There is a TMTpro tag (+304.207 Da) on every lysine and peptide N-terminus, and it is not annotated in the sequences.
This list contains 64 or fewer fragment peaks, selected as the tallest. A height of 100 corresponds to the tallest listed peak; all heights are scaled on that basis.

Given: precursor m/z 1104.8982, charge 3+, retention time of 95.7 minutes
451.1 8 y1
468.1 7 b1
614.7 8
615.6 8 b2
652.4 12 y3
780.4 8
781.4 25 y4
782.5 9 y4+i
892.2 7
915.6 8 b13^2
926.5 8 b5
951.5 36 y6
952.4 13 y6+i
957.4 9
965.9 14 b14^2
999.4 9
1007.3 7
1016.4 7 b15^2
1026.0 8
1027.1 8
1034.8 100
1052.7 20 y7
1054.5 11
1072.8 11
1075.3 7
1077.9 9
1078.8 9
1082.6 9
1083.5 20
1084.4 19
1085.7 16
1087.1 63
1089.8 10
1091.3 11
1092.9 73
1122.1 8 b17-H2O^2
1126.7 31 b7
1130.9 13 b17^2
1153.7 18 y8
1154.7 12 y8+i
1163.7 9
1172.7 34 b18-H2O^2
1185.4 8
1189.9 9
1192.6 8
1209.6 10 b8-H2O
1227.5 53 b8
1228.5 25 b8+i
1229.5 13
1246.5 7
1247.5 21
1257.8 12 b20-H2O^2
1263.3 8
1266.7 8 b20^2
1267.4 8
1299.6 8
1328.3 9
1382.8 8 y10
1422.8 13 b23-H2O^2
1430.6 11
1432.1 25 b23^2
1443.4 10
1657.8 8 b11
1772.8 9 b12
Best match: YFPDVTVTW[Oxidation]EVDGTTQTTGIENSK - favoured

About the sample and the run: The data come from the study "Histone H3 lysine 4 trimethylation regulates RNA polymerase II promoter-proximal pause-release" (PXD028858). Biological source: Mus musculus. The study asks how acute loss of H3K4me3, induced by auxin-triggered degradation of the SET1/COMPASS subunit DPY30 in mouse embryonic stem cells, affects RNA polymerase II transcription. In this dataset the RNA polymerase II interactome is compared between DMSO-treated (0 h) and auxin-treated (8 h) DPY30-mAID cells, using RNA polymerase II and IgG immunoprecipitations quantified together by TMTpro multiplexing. Sample details: strain: E14 embryonic stem cells, DPY30-mAID; material: cells; extract: immunoprecipitate; mixed conditions: vehicle (DMSO) 0 h and auxin 8 h; anti-RNA polymerase II and IgG control pull-downs. Protease used: trypsin. The spectra come from Orbitrap Fusion Lumos, and fragmentation was by CID. Fragments were measured at unit resolution, so match them within 0.5 m/z.